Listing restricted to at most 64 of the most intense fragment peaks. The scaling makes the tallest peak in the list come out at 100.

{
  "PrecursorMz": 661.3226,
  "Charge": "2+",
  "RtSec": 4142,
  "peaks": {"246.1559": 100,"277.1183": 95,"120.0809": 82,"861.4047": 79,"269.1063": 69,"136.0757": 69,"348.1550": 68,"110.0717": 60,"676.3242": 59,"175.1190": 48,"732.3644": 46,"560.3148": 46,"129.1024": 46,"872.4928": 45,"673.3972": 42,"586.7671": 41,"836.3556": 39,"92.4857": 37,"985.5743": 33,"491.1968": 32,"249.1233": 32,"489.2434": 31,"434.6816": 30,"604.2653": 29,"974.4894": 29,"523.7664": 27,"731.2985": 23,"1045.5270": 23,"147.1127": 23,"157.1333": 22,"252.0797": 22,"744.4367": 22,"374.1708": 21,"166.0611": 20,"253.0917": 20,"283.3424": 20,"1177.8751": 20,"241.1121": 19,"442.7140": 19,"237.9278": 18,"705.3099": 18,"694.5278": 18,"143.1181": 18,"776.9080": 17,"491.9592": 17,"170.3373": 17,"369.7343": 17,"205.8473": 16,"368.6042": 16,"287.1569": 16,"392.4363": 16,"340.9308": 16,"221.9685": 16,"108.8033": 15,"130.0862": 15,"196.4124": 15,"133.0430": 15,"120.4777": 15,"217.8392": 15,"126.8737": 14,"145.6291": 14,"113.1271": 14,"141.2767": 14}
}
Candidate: FEAIEKDQDAR
Probability: 0.99
Mods: none
Elemental formula: C56H88N16O21
Calculated mass: 1320.6310 Da
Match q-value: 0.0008
Protein match: 4-hydroxyphenylpyruvate dioxygenase (hpda, A0A8C4GVK9)
Specificity: one end was not made by the enzyme
Residues whose order the peaks leave open: F1-E2, Q8-D9
Ion assignments: [(175.1190, "y_1"), (246.1559, "y_2"), (489.2434, "y_4"), (604.2653, "y_5"), (732.3644, "y_6"), (861.4047, "y_7"), (974.4894, "y_8"), (1045.5270, "y_9"), (277.1183, "b_2"), (348.1550, "b_3"), (249.1233, "a_2"), (120.0809, "F immonium")]

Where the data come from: The specimen is from Dicentrarchus labrax. Sample conditions: material: liver; time: 85 days of feeding. The peptides come from proteins digested with trypsin. For these measurements the instrument was Q Exactive.